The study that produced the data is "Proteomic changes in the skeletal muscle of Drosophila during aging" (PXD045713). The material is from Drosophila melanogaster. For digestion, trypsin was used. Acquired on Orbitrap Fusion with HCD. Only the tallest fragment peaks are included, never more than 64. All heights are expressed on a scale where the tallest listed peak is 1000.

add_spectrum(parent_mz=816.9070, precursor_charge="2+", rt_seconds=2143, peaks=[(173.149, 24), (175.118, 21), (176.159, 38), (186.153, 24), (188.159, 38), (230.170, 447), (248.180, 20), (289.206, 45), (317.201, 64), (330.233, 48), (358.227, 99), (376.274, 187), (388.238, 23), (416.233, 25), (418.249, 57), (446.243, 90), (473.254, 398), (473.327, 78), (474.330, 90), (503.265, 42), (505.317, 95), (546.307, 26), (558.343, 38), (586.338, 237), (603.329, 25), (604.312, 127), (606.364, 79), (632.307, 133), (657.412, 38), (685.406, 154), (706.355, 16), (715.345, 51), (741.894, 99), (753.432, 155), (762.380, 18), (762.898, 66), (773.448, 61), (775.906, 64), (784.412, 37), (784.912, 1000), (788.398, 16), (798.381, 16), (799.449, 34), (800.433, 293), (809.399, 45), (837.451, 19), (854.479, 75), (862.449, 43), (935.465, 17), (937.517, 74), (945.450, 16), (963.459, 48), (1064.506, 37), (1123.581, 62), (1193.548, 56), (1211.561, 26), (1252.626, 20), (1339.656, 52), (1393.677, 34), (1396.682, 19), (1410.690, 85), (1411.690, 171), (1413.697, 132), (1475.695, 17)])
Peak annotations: 376.274 y1 +K[+229.1629]; 505.317 y2 +E; 606.364 y3 +T; 753.432 y4 +F; 854.479 y5 +T; 317.201 b1 +[+229.1629]-S; 446.243 b2 +E; 503.265 b3 +G; 632.307 b4 +E; 837.451 y5-NH3; 937.517 y6-CH4SO; 1123.581 y8-CH4SO; 1252.626 y9-CH4SO; 715.345 b5-CH4SO; 963.459 b7-CH4SO; 1064.506 b8-CH4SO; 1193.548 b9-CH4SO; 289.206 a1; 418.249 a2; 604.312 a4; 784.912 precursor-CH4SO²⁺; 230.170 cleaved tag
Hits: {"[+229.1629]-SEGEM[+15.9949]TFTEK[+229.1629]": 0.90}
Molecular formula: C64[13C]8H115N13[15N]2O25S | Error: -7.6 ppm | Bonds covered: 9 of 9 | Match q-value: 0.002 | Species: Drosophila melanogaster | Precursor neutral mass: 1631.799 Da | Residues whose order the peaks leave open: none